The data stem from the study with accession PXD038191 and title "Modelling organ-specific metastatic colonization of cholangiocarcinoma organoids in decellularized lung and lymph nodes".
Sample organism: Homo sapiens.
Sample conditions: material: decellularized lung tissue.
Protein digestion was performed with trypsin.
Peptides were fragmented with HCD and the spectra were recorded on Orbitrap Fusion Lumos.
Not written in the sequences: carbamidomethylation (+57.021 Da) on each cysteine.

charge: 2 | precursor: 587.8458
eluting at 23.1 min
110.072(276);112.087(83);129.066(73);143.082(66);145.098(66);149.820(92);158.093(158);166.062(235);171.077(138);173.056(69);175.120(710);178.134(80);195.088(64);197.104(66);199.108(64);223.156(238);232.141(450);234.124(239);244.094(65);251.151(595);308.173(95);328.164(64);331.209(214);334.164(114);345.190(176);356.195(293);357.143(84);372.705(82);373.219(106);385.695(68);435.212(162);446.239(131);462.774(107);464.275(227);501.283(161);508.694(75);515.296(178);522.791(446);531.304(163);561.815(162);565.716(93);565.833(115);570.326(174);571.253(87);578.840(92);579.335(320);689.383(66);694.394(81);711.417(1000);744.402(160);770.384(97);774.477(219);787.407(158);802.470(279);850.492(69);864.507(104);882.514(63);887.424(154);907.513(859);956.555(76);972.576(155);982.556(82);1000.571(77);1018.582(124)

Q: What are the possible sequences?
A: LHGRPLGAPTR 99%

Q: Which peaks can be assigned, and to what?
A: {"imm(H)": 110.072, "imm(R-NH3)": 112.087, "internal-GA": 129.066, "y1-NH3": 158.093, "y1": 175.120, "internal-HG": 195.088, "internal-PT": 199.108, "a2": 223.156, "b2": 251.151, "b3": 308.173, "y3-NH3": 356.195, "y3": 373.219, "y9 2+": 462.774, "b4": 464.275, "y5": 501.283, "y10-NH3 2+": 522.791, "y10 2+": 531.304, "prec-H2O 2+": 578.840, "prec-NH3 2+": 579.335, "y7-NH3": 694.394, "y7": 711.417, "a8": 774.477, "b8": 802.470, "y8-NH3": 850.492, "y9-NH3": 907.513, "a10": 972.576, "b10-H2O": 982.556, "b10": 1000.571}

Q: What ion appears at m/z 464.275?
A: The peak at m/z 464.275 is the ion b4, which here means the first 4 residues (LHGR), charge 1+.